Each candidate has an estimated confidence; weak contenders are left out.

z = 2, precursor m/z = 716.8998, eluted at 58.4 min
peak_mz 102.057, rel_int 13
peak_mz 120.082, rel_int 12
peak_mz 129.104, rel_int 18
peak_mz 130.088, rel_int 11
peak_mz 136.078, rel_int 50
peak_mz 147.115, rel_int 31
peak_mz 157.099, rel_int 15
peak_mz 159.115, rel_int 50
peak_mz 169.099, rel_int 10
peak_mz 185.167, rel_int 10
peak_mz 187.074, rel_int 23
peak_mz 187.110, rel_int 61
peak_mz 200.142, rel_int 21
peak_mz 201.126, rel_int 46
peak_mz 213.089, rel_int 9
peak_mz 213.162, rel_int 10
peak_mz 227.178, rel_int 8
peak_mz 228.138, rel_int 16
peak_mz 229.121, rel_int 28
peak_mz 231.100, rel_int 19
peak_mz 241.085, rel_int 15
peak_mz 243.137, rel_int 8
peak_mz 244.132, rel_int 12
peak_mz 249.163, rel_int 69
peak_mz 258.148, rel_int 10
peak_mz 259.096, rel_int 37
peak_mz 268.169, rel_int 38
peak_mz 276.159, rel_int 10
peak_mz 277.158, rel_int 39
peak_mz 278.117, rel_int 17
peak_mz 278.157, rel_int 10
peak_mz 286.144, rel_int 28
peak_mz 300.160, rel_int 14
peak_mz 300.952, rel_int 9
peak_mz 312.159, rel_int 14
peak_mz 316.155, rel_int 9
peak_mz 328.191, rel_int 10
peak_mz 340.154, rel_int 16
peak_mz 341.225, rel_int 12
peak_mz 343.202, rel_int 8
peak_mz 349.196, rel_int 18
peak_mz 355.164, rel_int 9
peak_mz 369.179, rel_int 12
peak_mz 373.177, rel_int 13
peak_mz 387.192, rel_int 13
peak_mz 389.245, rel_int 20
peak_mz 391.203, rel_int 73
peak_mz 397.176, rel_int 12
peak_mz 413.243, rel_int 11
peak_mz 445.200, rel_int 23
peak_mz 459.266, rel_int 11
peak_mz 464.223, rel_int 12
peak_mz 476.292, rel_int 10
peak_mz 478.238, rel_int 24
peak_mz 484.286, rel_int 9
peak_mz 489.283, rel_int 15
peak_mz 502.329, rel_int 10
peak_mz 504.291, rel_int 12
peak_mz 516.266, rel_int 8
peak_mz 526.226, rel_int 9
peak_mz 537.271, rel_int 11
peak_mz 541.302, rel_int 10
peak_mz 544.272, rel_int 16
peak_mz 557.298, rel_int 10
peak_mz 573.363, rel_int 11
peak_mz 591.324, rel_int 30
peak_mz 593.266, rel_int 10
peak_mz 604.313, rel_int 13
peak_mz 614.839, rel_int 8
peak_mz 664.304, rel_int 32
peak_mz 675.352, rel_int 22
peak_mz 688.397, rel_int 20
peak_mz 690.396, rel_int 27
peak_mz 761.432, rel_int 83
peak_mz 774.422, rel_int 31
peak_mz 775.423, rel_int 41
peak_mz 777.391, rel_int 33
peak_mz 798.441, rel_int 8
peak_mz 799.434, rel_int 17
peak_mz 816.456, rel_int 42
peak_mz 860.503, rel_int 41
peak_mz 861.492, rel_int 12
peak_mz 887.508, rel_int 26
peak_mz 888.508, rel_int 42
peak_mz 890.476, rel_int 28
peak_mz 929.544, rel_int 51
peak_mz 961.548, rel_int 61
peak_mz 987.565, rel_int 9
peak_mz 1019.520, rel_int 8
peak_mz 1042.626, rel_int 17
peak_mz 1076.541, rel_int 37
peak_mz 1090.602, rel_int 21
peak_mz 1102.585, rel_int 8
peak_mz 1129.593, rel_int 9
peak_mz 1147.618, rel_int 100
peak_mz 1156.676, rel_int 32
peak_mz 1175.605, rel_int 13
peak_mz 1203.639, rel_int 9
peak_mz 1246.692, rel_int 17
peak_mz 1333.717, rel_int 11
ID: VSVGETVAVIEAMK
P(correct): 0.99
Modifications: none
Intensity explained: 35%
Observed mass: 1431.785 Da
Assigned peaks:
m/z 1147.62: y11
m/z 761.43: y7
m/z 187.11: b2
m/z 961.55: y9
m/z 159.12: a2
m/z 860.50: y8
m/z 268.17: b3-H2O
m/z 147.12: y1
m/z 591.32: y5
m/z 286.14: internal VGE
m/z 690.40: y6
m/z 478.24: y4
m/z 1090.60: y10
m/z 129.10: y1-H2O
m/z 349.20: y3
m/z 1246.69: y12
m/z 387.19: internal VGET
m/z 102.06: imm E
m/z 373.18: internal SVGE
m/z 244.13: internal SVG
m/z 1333.72: y13
m/z 413.24: internal AVIE
m/z 130.09: y1-NH3
m/z 278.16: y2
m/z 169.10: b2-H2O
m/z 343.20: b4
m/z 614.84: y12-H2O++
Probably mixed in: LYNLIQDAILEK, 2+, precursor 716.92. Ions: y2 276.16, b2 277.16, y3 389.25, b3 391.20, y4 502.33, b4 504.29, y6 688.40, y7 816.46, y8 929.54, y9 1042.63, y10 1156.68

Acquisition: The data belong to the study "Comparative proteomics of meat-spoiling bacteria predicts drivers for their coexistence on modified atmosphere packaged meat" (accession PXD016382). Conditions of this sample: material: bacterial cells; medium: meat simulation medium; time: exponential growth phase. The sample was digested using trypsin. Tandem mass spectra were obtained on Q Exactive HF-X by means of HCD fragmentation.